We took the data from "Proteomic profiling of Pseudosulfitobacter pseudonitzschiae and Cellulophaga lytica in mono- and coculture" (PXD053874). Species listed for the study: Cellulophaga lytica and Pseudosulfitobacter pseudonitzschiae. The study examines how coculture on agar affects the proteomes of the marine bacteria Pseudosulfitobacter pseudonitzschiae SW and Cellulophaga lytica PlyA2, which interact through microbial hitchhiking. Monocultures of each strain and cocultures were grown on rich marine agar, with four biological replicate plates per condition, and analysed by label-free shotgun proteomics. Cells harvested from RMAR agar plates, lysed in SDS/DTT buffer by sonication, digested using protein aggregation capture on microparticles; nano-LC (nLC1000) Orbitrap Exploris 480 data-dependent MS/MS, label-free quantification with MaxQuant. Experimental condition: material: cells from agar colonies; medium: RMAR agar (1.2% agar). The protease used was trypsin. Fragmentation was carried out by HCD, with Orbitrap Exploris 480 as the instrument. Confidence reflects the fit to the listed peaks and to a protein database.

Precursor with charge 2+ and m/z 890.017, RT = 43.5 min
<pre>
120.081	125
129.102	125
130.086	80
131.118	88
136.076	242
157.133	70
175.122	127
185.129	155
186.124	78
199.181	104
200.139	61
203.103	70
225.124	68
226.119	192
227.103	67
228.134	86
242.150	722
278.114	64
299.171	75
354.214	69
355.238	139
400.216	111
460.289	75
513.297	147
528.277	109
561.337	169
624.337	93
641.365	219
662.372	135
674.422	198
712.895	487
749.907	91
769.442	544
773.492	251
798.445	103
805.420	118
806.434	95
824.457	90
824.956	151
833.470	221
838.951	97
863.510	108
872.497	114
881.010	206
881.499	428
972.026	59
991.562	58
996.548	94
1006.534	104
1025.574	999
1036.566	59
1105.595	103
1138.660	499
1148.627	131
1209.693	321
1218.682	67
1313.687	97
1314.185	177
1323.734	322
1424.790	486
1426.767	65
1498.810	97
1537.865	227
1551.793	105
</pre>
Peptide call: IQITNALHDVITSVVR
Probability: 0.90
Other possibilities: none in contention
Intensity explained: 70%; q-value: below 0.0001; Protein: Transcriptional regulator, LysR family (Celly_2508, F0RI44); Precursor neutral mass: 1778.019 Da
Peak identities:
175.122	y1
460.289	y4
561.337	y5
674.422	y6
773.492	y7
1025.574	y9
513.297	y9(2+)
1138.660	y10
1209.693	y11
1323.734	y12
662.372	y12(2+)
1424.790	y13
712.895	y13(2+)
1537.865	y14
769.442	y14(2+)
833.470	y15(2+)
242.150	b2
355.238	b3
641.365	b6
1006.534	b9
1105.595	b10
1218.682	b11
824.457	y15-18(2+)
824.956	y15-17(2+)
225.124	b2-17
624.337	b6-17
881.010	prec-18(2+)
881.499	prec-17(2+)
157.133	int AL-28
185.129	int AL
299.171	int NAL